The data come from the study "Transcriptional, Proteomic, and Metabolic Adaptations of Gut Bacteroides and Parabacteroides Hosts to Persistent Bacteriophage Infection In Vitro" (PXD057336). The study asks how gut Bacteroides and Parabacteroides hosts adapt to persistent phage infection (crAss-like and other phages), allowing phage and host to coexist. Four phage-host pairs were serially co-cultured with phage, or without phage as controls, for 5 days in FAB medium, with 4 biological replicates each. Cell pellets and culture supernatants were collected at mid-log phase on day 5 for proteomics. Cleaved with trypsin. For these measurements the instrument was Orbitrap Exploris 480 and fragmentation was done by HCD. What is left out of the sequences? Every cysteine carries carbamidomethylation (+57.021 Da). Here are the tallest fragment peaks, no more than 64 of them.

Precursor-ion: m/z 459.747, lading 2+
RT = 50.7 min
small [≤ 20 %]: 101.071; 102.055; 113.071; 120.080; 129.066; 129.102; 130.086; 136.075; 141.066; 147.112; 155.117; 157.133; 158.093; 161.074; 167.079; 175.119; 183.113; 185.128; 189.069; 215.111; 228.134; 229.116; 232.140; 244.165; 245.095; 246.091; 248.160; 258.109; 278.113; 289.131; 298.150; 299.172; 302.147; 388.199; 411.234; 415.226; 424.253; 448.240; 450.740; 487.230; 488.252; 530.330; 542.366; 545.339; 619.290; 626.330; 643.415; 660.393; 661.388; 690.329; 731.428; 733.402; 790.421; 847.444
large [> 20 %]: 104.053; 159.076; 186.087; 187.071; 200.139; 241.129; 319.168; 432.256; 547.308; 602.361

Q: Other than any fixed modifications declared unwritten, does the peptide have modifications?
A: No modifications to list.

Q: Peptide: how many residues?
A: Residues: 10.

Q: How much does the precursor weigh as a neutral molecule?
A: The value is 917.479 Da, the product of (m/z − 1.00728) and 2.

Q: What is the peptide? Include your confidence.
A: AGGMGLISGR (strong, 90%)

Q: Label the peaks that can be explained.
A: a2 101.071; Imm-M 104.053; b2 129.066; a3 158.093; int(GM-28) 161.074; y1 175.119; b3 186.087; int(GM) 189.069; y2-17 215.111; y2 232.140; int(GGM) 246.091; y3-17 302.147; y3 319.168; y4-17 415.226; y4 432.256; prec-18(2+) 450.740; b6 487.230; y5 545.339; y6 602.361; y7 733.402; y8 790.421; y9 847.444
Further peaks fit a co-eluting peptide: NLAMPM[+15.9949]PK/2 at m/z 459.23, with y1 147.112; b2 228.134; y2 244.165; b3 299.172; y4 488.252; y5 619.290; y6 690.329